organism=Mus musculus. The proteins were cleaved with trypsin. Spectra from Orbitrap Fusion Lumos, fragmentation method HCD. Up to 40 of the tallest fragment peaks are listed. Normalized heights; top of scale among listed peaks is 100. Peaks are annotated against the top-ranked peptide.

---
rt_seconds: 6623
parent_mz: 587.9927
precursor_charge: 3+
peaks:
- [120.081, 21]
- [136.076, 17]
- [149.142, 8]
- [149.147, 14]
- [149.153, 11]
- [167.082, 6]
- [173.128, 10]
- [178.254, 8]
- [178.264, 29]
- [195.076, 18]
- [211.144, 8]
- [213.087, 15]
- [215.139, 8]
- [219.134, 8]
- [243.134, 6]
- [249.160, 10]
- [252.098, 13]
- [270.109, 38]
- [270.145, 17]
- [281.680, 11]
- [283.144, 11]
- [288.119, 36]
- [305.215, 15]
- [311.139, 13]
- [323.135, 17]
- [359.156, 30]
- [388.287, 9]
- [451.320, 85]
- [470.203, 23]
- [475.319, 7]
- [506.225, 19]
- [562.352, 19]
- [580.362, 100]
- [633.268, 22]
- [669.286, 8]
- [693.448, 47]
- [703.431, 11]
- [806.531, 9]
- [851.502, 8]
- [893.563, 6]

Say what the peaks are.
| m/z | ion |
|---|---|
| 451.32 | y(1) |
| 580.36 | y(2) |
| 693.45 | y(3) |
| 806.53 | y(4) |
| 893.56 | y(5) |
| 288.12 | b(3) |
| 359.16 | b(4) |
| 506.23 | b(5) |
| 669.29 | b(6) |
| 562.35 | y(2)-H2O |
| 281.68 | y(2)-H2O++ |
| 213.09 | b(2)-H2O |
| 270.11 | b(3)-H2O |
| 215.14 | int. LE-CO |
| 243.13 | int. LE |
| 283.14 | int. FY-CO |
| 311.14 | int. FY |
| 120.08 | imm. F |
| 136.08 | imm. Y |
| 305.22 | cleaved tag |

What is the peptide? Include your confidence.
(+42.01)-STGAFYISSLLEK(+304.21) - firm

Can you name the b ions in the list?
b3, b4, b5 and b6.

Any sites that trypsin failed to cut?
No.

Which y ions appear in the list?
y1, y2, y3, y4 and y5.

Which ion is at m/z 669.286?
The peak at m/z 669.286 is the ion b(6), which here means the first 6 residues (STGAFY), charge 1+.